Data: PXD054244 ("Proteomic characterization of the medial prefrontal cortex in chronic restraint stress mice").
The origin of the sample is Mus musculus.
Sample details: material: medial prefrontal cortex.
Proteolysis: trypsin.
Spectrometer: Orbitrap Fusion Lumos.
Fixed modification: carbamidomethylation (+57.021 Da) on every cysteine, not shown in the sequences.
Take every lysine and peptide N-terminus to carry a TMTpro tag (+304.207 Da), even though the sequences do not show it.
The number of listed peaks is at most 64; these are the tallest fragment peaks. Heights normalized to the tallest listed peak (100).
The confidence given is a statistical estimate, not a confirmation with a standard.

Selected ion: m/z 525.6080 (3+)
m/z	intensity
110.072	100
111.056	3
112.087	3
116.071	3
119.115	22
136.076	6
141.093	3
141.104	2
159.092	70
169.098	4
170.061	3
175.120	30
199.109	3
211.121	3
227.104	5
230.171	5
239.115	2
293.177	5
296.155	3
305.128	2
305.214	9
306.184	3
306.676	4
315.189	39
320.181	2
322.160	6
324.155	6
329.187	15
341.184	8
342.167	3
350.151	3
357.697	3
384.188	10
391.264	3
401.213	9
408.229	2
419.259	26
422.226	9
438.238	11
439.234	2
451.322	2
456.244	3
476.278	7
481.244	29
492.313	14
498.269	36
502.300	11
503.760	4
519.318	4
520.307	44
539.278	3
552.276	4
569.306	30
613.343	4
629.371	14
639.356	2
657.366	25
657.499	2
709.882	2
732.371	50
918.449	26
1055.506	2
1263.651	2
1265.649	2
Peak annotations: 175.120 [y1+]; 401.213 [y3+]; 498.269 [y4+]; 569.306 [y5+]; 732.371 [y6+]; 918.449 [y7+]; 1055.506 [y8+]; 419.259 [b1+]; 520.307 [b2+]; 657.366 [b3+]; 329.187 [b3++]; 422.226 [b4++]; 503.760 [b5++]; 539.278 [b6++]; 384.188 [y3-NH3+]; 481.244 [y4-NH3+]; 552.276 [y5-NH3+]; 502.300 [b2-H2O+]; 639.356 [b3-H2O+]; 320.181 [b3-H2O++]; 391.264 [a1+]; 492.313 [a2+]; 629.371 [a3+]; 141.104 [int. AP-CO]; 169.098 [int. AP]; 199.109 [int. PE-CO]; 211.121 [int. TH-CO]; 227.104 [int. PE]; 239.115 [int. TH]; 324.155 [int. PPE]; 350.151 [int. WY]; 110.072 [imm H]; 112.087 [imm R-NH3]; 136.076 [imm Y]; 159.092 [imm W]; 305.214 [cleaved tag]
Leading candidate: NTHWYAPPER 99%
PTMs: only the fixed ones; Monoisotopic mass: 1573.7962 Da; Precursor error: +3.8 ppm; Bond coverage: 8 of 9; Protein match: Claudin domain-containing protein 1 (Cldnd1, Q9CQX5); Protein positions: 87-96; Organism: Mus musculus; Precursor neutral mass: 1573.802 Da; Order not fixed by the main ion series: P8-E9